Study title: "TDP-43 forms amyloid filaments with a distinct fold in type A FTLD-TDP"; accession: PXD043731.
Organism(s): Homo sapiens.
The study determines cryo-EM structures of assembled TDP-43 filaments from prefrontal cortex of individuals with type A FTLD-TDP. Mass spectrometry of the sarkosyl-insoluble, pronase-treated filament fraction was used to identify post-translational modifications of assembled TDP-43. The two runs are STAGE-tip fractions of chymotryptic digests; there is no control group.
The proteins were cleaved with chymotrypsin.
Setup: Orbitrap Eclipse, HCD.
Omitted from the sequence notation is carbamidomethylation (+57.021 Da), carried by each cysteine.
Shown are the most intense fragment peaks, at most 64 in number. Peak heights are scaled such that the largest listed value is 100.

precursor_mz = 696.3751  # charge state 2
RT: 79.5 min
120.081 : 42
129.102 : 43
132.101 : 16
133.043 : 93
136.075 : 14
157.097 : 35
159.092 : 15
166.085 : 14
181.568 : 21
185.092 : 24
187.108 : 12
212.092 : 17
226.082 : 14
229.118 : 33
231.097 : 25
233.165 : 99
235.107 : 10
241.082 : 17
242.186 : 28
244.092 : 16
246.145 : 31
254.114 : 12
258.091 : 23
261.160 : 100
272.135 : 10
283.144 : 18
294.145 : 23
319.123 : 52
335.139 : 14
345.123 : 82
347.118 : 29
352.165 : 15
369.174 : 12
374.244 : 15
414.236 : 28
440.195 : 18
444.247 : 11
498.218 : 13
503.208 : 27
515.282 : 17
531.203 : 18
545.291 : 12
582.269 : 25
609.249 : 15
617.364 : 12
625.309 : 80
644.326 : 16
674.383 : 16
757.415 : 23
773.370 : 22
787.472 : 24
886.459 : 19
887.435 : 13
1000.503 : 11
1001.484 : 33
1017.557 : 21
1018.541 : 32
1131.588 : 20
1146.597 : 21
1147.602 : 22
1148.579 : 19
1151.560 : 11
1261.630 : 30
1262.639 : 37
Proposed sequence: IFLKN[Deamidated]GITEENL, almost certain
Mods: deamidation on N5
Formula: C63H102N14O21
Explained intensity: 36%
Cleavages seen: 8 of 11
Residues the ladder does not order: I1-F2, K4-N5, T8-E9
Labelled peaks: 132.101: y1, 246.145: y2, 1131.588: y10, 261.160: b2, 374.244: b3, 617.364: b5, 674.383: b6, 787.472: b7, 1017.557: b9, 1146.597: b10, 229.118: y2-NH3, 1000.503: y9-H2O, 1001.484: y9-NH3, 1261.630: y11-NH3, 233.165: a2, 414.236: int(LKN[Deamidated]G), 120.081: imm(F), 1147.602: b10+i, 1262.639: y11-NH3+i